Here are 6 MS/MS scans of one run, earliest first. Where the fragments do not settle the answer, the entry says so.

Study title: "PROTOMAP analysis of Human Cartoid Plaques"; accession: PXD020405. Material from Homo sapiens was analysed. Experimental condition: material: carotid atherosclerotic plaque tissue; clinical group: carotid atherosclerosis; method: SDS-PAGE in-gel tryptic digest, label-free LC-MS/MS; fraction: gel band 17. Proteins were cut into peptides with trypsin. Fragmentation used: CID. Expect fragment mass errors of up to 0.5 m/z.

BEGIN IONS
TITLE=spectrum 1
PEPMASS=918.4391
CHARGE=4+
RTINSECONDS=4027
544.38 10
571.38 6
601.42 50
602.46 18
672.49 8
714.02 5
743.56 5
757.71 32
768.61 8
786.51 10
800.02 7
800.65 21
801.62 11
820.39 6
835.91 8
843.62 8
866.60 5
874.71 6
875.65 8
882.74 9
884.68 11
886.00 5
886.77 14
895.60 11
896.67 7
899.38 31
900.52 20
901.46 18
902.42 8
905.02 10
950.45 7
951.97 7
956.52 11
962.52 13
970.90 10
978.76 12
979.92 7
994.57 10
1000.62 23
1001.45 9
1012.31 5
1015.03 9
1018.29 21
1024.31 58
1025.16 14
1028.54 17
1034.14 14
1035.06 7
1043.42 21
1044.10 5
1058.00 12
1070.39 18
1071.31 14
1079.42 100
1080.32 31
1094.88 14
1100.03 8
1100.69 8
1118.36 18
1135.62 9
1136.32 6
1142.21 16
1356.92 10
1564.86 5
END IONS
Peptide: no peptide assigned

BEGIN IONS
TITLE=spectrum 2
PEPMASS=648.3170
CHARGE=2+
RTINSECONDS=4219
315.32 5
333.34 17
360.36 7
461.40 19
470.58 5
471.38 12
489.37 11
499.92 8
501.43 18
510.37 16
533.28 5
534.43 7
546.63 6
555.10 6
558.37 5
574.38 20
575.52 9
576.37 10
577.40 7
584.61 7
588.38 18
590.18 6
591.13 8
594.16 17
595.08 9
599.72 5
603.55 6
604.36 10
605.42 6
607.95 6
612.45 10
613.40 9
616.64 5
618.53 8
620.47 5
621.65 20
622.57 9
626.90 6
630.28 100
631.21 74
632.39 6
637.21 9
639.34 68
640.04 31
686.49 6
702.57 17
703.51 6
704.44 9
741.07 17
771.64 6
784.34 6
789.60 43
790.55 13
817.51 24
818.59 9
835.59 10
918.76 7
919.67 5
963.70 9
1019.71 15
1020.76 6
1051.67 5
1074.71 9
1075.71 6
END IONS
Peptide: YQ[Deamidated]GQDEKLWK
Confidence in the match: 0.55
Also possible: YQGQ[Deamidated]DEKLWK, probability 0.20; other, probability 0.25
Fragment assignments for the first candidate: 315.32 (y2-H2O+) | 333.34 (y2+) | 574.38 (y4+) | 575.52 (y4+ isotope) | 639.34 (p-H2O++) | 686.49 (y5-NH3+)

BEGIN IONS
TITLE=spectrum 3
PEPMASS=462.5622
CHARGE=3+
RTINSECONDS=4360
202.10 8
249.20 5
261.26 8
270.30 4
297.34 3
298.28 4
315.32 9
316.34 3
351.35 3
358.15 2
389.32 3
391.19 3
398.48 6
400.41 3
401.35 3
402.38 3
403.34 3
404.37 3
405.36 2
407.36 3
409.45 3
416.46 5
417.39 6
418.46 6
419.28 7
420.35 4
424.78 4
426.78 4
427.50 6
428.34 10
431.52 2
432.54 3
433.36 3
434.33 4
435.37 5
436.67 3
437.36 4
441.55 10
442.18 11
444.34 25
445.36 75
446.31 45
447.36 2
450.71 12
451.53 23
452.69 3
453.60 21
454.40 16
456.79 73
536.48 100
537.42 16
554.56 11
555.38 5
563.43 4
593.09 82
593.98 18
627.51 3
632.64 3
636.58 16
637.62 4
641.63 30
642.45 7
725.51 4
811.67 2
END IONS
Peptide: NSLFEYQKN[Deamidated]NK
Confidence in the match: 0.65
Also possible: NSLFEYQ[Deamidated]KNNK, probability 0.25; NSLFEYQKNN[Deamidated]K, probability 0.05
Fragment assignments for the first candidate: 202.10 (b2+) | 261.26 (y2+) | 315.32 (b3+) | 442.18 (b7++) | 444.34 (b4-H2O+) | 445.36 (b4-NH3+) | 456.79 (p-H2O+++) | 536.48 (y8++) | 554.56 (b9-H2O++) | 593.09 (y9++) | 636.58 (y10++)

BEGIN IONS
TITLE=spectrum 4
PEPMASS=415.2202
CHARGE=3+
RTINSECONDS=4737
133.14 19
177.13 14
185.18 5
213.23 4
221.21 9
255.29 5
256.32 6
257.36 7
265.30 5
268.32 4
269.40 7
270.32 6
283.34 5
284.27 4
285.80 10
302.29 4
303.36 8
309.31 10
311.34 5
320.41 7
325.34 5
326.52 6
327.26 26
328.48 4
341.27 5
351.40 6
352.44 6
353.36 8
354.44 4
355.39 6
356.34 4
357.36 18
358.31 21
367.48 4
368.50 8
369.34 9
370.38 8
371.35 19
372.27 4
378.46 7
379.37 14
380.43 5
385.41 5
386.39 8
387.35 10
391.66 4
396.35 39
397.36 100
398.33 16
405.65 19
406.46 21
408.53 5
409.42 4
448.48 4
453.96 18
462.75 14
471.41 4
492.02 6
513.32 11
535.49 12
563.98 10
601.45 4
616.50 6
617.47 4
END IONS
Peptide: unknown

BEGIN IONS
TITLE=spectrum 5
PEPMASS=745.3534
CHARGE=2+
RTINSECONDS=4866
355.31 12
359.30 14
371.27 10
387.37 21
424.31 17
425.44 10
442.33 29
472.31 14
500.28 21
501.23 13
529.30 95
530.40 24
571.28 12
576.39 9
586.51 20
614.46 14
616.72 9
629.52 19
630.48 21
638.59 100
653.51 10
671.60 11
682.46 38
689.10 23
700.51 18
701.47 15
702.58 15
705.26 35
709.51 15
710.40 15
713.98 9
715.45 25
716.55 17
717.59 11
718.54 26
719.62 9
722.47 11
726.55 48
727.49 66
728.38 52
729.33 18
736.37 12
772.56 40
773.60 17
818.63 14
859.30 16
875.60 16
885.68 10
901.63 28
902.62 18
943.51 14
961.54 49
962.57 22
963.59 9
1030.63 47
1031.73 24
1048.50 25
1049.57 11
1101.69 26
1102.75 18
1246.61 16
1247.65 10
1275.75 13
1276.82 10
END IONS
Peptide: ITC[Propionamide]AEEGWSPTPK
Confidence in the match: 0.75
Also possible: other, probability 0.25
Fragment assignments: 371.27 (b3-H2O+) | 424.31 (y4-H2O+) | 442.33 (y4+ or b4-H2O+) | 529.30 (y5+) | 530.40 (y5+ isotope) | 571.28 (b5-H2O+) | 638.59 (y11++) | 689.10 (y12++) | 700.51 (b6-H2O+) | 715.45 (y6+) | 718.54 (b6+) | 719.62 (b6+ isotope) | 736.37 (p-H2O++) | 772.56 (y7+) | 773.60 (y7+ isotope) | 901.63 (y8+) | 902.62 (y8+ isotope) | 943.51 (b8-H2O+) | 961.54 (b8+) | 962.57 (b8+ isotope) | 1030.63 (y9+) | 1031.73 (y9+ isotope) | 1048.50 (b9+) | 1049.57 (b9+ isotope) | 1101.69 (y10+) | 1102.75 (y10+ isotope) | 1246.61 (b11+) | 1247.65 (b11+ isotope) | 1275.75 (y11+) | 1276.82 (y11+ isotope)

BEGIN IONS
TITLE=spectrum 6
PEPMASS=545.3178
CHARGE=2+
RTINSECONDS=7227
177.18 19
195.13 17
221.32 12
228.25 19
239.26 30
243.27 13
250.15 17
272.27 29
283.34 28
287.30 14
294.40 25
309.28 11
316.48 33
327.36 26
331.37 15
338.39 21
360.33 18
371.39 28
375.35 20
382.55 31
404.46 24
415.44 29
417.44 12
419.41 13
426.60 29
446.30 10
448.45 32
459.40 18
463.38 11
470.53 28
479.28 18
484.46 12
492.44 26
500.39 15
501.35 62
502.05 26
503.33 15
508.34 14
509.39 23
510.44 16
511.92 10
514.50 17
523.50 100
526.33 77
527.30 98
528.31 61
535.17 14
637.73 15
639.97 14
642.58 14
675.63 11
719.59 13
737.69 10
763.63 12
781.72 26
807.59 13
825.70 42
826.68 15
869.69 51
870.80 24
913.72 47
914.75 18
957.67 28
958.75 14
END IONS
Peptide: unidentified